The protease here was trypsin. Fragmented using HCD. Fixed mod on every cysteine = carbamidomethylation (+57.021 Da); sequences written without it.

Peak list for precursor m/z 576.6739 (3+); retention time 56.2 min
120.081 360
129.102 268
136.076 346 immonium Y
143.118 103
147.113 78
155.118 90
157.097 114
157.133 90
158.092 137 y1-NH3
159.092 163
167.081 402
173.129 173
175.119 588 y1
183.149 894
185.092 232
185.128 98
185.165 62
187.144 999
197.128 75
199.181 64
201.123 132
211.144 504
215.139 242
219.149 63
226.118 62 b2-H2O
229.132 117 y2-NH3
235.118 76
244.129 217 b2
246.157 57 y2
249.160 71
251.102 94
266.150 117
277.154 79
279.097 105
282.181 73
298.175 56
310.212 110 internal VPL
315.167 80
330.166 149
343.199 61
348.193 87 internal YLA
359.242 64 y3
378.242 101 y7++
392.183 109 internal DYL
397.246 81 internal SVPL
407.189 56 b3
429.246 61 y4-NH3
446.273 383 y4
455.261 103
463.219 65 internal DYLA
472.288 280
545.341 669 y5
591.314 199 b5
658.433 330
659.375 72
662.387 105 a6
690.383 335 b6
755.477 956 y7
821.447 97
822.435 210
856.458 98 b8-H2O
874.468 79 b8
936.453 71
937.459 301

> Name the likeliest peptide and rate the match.
KDYLAVPSVPLVSLAR
Confidence in the match: confident

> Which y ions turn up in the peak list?
y1, y2, y3, y4, y5 and y7.

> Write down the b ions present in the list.
b2, b3, b5, b6 and b8.